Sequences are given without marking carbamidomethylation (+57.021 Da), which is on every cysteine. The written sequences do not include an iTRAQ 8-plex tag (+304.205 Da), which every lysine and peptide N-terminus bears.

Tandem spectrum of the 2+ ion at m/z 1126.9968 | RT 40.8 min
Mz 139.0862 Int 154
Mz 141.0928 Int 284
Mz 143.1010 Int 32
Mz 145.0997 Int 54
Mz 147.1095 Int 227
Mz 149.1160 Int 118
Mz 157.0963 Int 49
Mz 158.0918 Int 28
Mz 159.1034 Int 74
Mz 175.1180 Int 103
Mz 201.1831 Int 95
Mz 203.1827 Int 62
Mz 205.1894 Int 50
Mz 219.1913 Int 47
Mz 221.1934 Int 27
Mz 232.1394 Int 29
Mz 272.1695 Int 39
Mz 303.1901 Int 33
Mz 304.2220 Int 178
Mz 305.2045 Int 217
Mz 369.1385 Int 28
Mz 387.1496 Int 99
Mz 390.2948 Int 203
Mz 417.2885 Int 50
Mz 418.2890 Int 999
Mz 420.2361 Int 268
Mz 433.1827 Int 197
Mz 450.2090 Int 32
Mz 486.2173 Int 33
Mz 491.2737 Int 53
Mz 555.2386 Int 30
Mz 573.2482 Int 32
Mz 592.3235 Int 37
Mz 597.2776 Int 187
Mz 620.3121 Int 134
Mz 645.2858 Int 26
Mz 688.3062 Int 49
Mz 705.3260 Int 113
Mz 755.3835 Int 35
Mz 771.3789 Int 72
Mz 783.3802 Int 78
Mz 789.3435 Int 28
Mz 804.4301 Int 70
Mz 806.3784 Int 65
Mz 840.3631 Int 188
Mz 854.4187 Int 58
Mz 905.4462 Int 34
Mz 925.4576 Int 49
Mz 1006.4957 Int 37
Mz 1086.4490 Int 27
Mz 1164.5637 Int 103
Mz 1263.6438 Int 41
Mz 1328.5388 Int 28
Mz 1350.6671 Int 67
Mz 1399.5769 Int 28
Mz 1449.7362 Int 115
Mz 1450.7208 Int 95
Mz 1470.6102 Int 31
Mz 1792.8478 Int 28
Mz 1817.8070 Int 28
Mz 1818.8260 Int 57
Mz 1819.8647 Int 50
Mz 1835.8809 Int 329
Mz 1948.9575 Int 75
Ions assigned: b1 at 420.2361, y4-NH3 at 433.1827, y8 at 840.3631, y5 at 597.2776, b3 at 620.3121, y1 at 175.1180, b4 at 783.3802, b5 at 854.4187, b2 at 491.2737, b6 at 925.4576, a3 at 592.3235, a4 at 755.3835, y4 at 450.2090, y14 at 1470.6102, y12 at 1328.5388, y13 at 1399.5769, y1-NH3 at 158.0918, y10 at 1086.4490
Top hit: DAEYAANQMDGADFMGSR [secure, 99%]
Elemental formula: C86[13C]7H141N26[15N]O34S2
Precursor mass error: +0.4 ppm
Explained intensity: 25%
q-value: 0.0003
Organism: Penaeus vannamei
Residues the ladder does not order: N7-Q8, M9-D10, G11-D13, M15-S17

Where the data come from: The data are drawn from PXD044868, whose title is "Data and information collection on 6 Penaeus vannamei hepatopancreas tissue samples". Sample species: Penaeus vannamei. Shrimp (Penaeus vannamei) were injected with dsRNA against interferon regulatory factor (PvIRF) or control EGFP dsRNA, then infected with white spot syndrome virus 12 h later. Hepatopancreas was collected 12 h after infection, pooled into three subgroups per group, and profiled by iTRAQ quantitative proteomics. Experimental condition: material: hepatopancreas; treatment: white spot syndrome virus infection; time: 12 h post infection. The proteins were cleaved with trypsin. Instrument = Q Exactive HF.